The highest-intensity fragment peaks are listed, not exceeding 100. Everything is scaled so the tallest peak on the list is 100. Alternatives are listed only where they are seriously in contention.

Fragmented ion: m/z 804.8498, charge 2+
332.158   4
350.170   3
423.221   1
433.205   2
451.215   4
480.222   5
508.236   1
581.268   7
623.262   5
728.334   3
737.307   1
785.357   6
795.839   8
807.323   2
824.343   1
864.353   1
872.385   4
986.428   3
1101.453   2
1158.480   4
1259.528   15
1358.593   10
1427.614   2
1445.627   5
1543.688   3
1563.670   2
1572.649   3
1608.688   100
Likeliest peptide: YSVTGDNSGFTGTM[Oxidation]R (secure)
Mods: oxidation on M14
Molecular formula: C66H101N19O26S
Share of listed intensity explained: 96%
From protein: Outer membrane autotransporter barrel domain protein (Amuc_0584, B2UPE4)
Protein positions: 1024-1038
Protein's organism: Akkermansia muciniphila
Fragment matches:
- y4, 480.222
- y5, 581.268
- y6, 728.334
- y7, 785.357
- y8, 872.385
- y9, 986.428
- y10, 1101.453
- y11, 1158.480
- y12, 1259.528
- y13, 1358.593
- y14, 1445.627
- b3, 350.170
- b4, 451.215
- b5, 508.236
- b6, 623.262
- b7, 737.307
- b8, 824.343
- y14-H2O, 1427.614
- b3-H2O, 332.158
- b4-H2O, 433.205
- b8-NH3, 807.323
- a4, 423.221
- p-H2O^2, 795.839
- p, 1608.688

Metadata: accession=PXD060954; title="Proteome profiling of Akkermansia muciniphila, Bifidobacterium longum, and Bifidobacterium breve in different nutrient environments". Species: Akkermansia muciniphila ATCC BAA-835. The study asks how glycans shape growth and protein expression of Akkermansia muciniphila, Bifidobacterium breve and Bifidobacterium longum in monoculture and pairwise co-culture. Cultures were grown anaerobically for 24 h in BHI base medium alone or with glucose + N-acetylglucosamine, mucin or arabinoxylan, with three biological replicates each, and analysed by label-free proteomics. Sample conditions: strain: ATCC BAA-835; treatment: monoculture; medium: BHI base medium; material: cell pellet; time: 24 h. Protease for the digest: trypsin. Spectra were acquired on timsTOF Pro.